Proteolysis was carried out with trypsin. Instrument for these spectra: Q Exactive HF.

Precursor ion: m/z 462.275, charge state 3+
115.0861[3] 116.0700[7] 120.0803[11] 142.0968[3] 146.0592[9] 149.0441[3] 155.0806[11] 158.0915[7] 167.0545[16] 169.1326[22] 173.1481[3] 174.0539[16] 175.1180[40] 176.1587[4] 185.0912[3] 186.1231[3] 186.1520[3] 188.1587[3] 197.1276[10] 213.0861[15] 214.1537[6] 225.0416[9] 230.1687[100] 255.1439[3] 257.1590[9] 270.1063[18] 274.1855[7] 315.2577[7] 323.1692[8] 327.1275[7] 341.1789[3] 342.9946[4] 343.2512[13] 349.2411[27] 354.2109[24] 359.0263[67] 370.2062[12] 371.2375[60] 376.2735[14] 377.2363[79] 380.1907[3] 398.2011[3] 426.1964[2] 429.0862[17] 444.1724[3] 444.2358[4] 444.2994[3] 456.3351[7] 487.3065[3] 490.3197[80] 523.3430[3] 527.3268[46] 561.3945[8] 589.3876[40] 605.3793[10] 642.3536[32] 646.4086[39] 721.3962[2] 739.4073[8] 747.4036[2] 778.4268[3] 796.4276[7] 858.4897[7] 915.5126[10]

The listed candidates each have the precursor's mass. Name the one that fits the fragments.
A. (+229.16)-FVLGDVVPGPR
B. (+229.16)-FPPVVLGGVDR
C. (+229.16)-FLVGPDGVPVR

Answer: C
Matched b and y fragment ions: 7 for A, 2 for B and 15 for C.

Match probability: 99%
Explained peaks:
y1 +R: 175.12
y2 +V: 274.19
y3 +P: 371.24
y3^2+: 186.12
y5 +GV: 527.33
y6 +D: 642.35
y7 +P: 739.41
y7^2+: 370.21
y8 +G: 796.43
b1 +(+229.16)-F: 377.24
b2 +L: 490.32
b3 +V: 589.39
b4 +G: 646.41
b6 +PD: 858.49
b7 +G: 915.51
y1-NH3: 158.09
y2-NH3: 257.16
y3-NH3: 354.21
y7-H2O: 721.40
a1: 349.24
a3: 561.39
internal GP: 155.08
internal VP-CO: 169.13
internal PD-CO: 185.09
internal VP: 197.13
internal PD: 213.09
internal GPD: 270.11
internal GPDG: 327.13
immonium F: 120.08
cleaved tag: 230.17